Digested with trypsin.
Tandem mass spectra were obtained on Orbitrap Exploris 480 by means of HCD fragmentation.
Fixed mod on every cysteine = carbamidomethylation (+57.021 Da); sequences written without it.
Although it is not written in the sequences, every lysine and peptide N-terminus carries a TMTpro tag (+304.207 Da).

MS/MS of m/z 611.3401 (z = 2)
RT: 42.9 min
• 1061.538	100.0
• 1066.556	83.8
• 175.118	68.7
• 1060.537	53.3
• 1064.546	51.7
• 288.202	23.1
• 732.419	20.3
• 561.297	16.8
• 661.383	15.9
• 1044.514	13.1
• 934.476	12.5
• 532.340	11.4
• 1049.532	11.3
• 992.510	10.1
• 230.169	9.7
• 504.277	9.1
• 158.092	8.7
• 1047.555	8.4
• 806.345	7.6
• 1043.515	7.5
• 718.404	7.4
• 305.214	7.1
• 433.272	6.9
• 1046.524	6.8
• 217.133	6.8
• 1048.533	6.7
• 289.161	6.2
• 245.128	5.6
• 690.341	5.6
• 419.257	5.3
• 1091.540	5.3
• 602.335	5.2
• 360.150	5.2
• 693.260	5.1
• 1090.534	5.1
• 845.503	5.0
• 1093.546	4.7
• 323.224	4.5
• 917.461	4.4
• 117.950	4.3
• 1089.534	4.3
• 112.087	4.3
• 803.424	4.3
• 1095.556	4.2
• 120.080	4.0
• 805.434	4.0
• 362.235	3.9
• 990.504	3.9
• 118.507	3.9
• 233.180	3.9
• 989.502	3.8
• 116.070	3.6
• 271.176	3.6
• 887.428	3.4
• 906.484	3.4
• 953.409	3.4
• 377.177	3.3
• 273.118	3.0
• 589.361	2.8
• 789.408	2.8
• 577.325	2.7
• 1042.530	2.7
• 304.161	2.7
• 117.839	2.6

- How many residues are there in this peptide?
  Residue count: 8.

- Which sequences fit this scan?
  - NLGESEIR (high)

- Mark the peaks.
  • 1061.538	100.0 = ?
• 1066.556	83.8 = ?
• 175.118	68.7 = y1
• 1060.537	53.3 = ?
• 1064.546	51.7 = ?
• 288.202	23.1 = y2
• 732.419	20.3 = ?
• 561.297	16.8 = ?
• 661.383	15.9 = ?
• 1044.514	13.1 = ?
• 934.476	12.5 = b6
• 532.340	11.4 = b2
• 1049.532	11.3 = ?
• 992.510	10.1 = ?
• 230.169	9.7 = ?
• 504.277	9.1 = y4
• 158.092	8.7 = y1-NH3
• 1047.555	8.4 = b7
• 806.345	7.6 = ?
• 1043.515	7.5 = ?
• 718.404	7.4 = b4
• 305.214	7.1 = cleaved tag
• 433.272	6.9 = ?
• 1046.524	6.8 = ?
• 217.133	6.8 = ?
• 1048.533	6.7 = ?
• 289.161	6.2 = ?
• 245.128	5.6 = ?
• 690.341	5.6 = y6
• 419.257	5.3 = b1
• 1091.540	5.3 = ?
• 602.335	5.2 = p-H2O 2+
• 360.150	5.2 = ?
• 693.260	5.1 = ?
• 1090.534	5.1 = ?
• 845.503	5.0 = ?
• 1093.546	4.7 = ?
• 323.224	4.5 = ?
• 917.461	4.4 = ?
• 117.950	4.3 = ?
• 1089.534	4.3 = ?
• 112.087	4.3 = Imm-R-NH3
• 803.424	4.3 = y7
• 1095.556	4.2 = ?
• 120.080	4.0 = ?
• 805.434	4.0 = b5
• 362.235	3.9 = ?
• 990.504	3.9 = ?
• 118.507	3.9 = ?
• 233.180	3.9 = ?
• 989.502	3.8 = ?
• 116.070	3.6 = ?
• 271.176	3.6 = y2-NH3
• 887.428	3.4 = ?
• 906.484	3.4 = a6
• 953.409	3.4 = ?
• 377.177	3.3 = ?
• 273.118	3.0 = ?
• 589.361	2.8 = b3
• 789.408	2.8 = ?
• 577.325	2.7 = ?
• 1042.530	2.7 = ?
• 304.161	2.7 = ?
• 117.839	2.6 = ?

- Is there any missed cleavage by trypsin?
  There are none.

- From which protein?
  26S proteasome non-ATPase regulatory subunit 6 (PSMD6, Q15008), residues 94 to 101.

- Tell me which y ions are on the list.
  y1, y2, y4, y6 and y7.